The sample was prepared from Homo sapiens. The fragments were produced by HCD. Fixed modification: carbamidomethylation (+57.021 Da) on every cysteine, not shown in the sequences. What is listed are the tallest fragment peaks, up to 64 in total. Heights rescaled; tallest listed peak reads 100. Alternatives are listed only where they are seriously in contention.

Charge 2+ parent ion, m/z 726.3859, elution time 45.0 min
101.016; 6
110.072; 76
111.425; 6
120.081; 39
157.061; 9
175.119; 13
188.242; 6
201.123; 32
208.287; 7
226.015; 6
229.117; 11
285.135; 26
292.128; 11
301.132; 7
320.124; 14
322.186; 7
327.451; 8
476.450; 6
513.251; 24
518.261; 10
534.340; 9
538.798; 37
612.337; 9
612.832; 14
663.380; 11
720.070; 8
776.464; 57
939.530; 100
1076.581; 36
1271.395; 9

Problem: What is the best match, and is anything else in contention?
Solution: DIFHYLEVLFR
Conf.: 99%
Also possible: none close

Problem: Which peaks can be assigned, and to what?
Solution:
939.530: y(7)
110.072: immonium H
776.464: y(6)
120.081: immonium F
538.798: y(8)²⁺
1076.581: y(8)
201.123: a(2)
285.135: internal FH
513.251: b(4)
175.119: y(1)
663.380: y(5)
229.117: b(2)
534.340: y(4)
612.337: y(9)²⁺
301.132: internal HY
322.186: y(2)

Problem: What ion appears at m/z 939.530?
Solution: The signal at m/z 939.530 corresponds to y(7), namely the last 7 residues (YLEVLFR), charge 1+.